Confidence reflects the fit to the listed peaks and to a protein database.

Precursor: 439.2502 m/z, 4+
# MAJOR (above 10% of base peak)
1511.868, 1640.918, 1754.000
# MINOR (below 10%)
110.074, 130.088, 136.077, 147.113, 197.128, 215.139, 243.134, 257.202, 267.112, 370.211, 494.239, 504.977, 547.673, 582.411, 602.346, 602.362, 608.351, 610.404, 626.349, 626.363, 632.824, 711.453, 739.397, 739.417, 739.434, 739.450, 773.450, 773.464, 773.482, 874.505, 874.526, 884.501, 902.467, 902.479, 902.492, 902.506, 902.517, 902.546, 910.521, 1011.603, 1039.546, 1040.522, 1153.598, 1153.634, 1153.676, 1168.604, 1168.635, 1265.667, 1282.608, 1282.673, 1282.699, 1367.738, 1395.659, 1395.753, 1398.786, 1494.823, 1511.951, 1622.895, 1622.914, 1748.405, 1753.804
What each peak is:
mz,ion
147.113,y1
602.346,y5
739.417,y6
370.211,y6++
902.479,y7
1398.786,y11
1511.868,y12
1640.918,y13
243.134,b2
739.450,b6
1395.753,b11
130.088,y1-NH3
1494.823,y12-NH3
1622.895,y13-H2O
215.139,a2
711.453,a6
1754.000,precursor
494.239,HENI internal
110.074,Imm-H
136.077,Imm-Y
Best candidate: IEILRNLYHENIVK, 99%
Mods: none
Chemical formula: C80H132N22O22
Backbone bonds with an ion: 9 of 13
Protein match: Tyrosine-protein kinase JAK1 (JAK1, P23458)
Protein's organism: Homo sapiens
Measured neutral mass: 1752.972 Da

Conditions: Sample source (organism): Homo sapiens. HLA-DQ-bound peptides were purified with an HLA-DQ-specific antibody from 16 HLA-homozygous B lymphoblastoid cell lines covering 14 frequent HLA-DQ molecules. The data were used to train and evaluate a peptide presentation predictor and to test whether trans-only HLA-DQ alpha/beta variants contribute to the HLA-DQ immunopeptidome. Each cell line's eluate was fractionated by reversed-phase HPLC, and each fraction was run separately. The sample: run type: fraction series; strain: IHW09072; material: HLA-homozygous B lymphoblastoid cells; medium: RPMI with 15% fetal bovine serum and sodium pyruvate; extract: HLA-DQ-bound peptides (SPVL3 antibody affinity eluate); fraction: RP-HPLC fraction 22. Protease digestion: not performed. Measured on TripleTOF 5600.